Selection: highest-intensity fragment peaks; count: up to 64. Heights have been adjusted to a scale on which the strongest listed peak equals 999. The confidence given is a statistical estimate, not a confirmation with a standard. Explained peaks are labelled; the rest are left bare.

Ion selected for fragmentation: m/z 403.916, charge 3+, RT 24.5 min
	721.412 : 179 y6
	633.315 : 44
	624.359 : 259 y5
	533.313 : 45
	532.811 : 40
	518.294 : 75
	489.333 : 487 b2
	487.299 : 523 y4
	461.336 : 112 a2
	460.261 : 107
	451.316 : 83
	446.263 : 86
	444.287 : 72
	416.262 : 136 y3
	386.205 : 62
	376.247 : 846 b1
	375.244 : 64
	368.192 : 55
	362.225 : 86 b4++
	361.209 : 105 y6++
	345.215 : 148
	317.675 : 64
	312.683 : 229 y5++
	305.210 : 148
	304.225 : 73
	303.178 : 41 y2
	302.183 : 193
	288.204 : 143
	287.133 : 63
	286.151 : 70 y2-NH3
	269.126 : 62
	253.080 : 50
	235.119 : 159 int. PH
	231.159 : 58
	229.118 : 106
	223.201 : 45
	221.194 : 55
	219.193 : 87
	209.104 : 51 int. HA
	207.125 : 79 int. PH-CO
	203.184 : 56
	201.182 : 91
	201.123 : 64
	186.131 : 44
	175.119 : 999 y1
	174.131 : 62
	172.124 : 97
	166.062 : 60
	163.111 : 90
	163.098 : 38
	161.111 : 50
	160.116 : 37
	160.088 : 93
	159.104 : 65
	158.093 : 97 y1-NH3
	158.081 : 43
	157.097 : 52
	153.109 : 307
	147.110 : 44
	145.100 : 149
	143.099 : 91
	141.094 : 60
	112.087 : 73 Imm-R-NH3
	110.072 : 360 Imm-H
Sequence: (+304.21)-ALPHAIQR (confidence 99%)
Molecular formula: C47[13C]7H92N17[15N]O13; Backbone bonds with an ion: 7 of 7; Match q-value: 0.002; Measured neutral mass: 1208.726 Da; Residues the ladder does not order: none

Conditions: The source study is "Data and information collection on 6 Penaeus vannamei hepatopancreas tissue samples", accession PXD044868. The biological source of the sample is Penaeus vannamei. Experimental condition: material: hepatopancreas; treatment: white spot syndrome virus infection; time: 12 h post infection. Digestion: trypsin. Instrument | Q Exactive HF.